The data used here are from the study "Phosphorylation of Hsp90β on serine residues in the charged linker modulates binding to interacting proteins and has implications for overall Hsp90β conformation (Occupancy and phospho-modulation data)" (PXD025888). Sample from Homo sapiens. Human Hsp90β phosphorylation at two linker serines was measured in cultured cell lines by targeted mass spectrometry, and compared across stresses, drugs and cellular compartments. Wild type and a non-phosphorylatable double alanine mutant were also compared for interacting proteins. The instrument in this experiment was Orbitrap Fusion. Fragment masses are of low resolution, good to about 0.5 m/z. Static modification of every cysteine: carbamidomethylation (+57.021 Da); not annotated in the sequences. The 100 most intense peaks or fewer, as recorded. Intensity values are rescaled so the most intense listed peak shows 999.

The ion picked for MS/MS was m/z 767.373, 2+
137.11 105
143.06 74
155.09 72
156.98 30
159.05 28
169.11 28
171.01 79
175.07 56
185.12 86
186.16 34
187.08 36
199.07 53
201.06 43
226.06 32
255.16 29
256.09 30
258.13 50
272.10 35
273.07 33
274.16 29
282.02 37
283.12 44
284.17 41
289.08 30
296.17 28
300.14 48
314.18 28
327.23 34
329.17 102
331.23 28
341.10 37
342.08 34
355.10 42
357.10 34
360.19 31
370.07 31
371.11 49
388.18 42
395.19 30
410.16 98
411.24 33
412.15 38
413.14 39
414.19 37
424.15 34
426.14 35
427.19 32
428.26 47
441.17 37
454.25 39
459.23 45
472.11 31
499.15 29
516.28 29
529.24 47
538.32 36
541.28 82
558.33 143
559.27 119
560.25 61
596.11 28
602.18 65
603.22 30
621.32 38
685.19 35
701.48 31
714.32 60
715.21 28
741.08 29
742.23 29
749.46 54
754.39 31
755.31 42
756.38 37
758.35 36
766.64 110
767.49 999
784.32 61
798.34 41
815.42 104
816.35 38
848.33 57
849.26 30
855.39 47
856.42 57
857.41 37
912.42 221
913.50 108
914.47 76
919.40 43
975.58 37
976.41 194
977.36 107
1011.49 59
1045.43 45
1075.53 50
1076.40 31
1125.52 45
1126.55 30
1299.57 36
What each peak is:
y1: 185.12
y2: 256.09
y4: 410.16
y6: 685.19
y7: 848.33
y8: 919.40
y9: 976.41
y10: 1075.53
b2: 171.01
b3: 258.13
b5: 459.23
b6: 558.33
b5-H2O: 441.17
b6-NH3: 541.28
a2: 143.06
precursor-H2O^2: 758.35
y4 isotope: 411.24
y9 isotope: 977.36
y10 isotope: 1076.40
Peptide candidates:
1) AVSSNVGAYM(ox)QPGAR(+10) (prob. 0.99)
Calculated mass: 1532.7281 Da | Explained intensity: 22% | Protein match: Tuftelin-interacting protein 11 (TFIP11, Q9UBB9) | Residues: 714-728 | Observed mass: 1532.731 Da | Residues the ladder does not order: A1-V2, S4-N5, M10-Q11, P12-G13